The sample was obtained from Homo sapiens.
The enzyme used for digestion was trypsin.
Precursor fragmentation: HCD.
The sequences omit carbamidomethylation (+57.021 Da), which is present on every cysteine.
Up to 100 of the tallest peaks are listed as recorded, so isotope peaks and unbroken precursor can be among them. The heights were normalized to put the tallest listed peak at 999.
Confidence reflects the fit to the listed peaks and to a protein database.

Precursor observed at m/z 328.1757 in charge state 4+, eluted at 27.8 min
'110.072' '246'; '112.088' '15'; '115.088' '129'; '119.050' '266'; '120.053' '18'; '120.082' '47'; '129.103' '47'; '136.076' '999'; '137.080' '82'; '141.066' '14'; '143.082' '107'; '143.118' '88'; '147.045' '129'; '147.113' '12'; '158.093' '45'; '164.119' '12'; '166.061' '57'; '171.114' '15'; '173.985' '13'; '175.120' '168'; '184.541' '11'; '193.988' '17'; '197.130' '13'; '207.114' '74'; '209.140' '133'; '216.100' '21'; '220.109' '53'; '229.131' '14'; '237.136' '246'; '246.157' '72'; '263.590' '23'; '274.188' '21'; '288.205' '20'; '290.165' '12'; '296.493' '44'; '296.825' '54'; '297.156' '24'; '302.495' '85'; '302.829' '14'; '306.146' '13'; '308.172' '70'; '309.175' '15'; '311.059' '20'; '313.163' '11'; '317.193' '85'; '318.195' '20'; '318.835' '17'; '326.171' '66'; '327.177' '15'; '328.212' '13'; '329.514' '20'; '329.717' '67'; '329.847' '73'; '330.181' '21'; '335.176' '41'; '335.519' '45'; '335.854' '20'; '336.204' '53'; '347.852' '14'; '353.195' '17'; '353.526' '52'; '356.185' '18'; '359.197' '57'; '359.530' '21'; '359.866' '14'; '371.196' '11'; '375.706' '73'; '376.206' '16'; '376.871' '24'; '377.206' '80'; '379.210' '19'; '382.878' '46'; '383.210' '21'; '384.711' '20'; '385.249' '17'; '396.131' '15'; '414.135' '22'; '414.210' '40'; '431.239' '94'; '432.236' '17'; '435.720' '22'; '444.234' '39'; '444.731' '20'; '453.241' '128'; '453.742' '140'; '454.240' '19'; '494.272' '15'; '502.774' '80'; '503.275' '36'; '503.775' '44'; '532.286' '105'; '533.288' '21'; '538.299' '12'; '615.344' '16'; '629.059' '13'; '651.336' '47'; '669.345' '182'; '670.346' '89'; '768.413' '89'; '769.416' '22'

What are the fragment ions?
175.12: y1 +R, 246.16: y2 +A, 317.19: y3 +A, 431.24: y4 +N, 532.29: y5 +T, 669.35: y6 +H, 335.18: y6++, 768.41: y7 +V, 384.71: y7++, 453.24: y8++ +H, 302.50: y8+++, 502.77: y9++ +V, 335.52: y9+++, 359.20: y10+++ +A, 382.88: y11+++ +A, 306.15: b3 +YAA, 158.09: y1-NH3, 229.13: y2-NH3, 414.21: y4-NH3, 651.34: y6-H2O, 326.17: y6-H2O++, 375.71: y7-H2O++, 444.23: y8-H2O++, 207.11: a2, 115.09: int AA-CO, 143.08: int AA, 143.12: int AV-CO, 171.11: int AV, 209.14: int VH-CO, 216.10: int TN, 237.14: int VH, 308.17: int AVH, 336.20: int VHV, 379.21: int AAVH, 110.07: immonium H, 112.09: immonium R-NH3, 136.08: immonium Y, 137.08: immonium Y isotope, 302.83: y8+++ isotope, 309.18: int AVH isotope, 318.20: y3 isotope, 335.85: y9+++ isotope, 359.53: y10+++ isotope, 359.87: y10+++ 2nd isotope, 376.21: y7-H2O++ isotope, 383.21: y11+++ isotope, 453.74: y8++ isotope, 454.24: y8++ 2nd isotope, 503.28: y9++ isotope, 503.78: y9++ 2nd isotope, 533.29: y5 isotope, 670.35: y6 isotope, 769.42: y7 isotope

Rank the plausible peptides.
  YAAVHVHTNAAR (prob. 0.99)

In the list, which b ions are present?
b3.

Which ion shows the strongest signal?
It is immonium Y at m/z 136.076: the immonium ion of tyrosine.

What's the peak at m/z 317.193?
The peak at m/z 317.193 belongs to y3, i.e. the last 3 residues (AAR), charge 1+.

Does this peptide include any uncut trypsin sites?
There are none.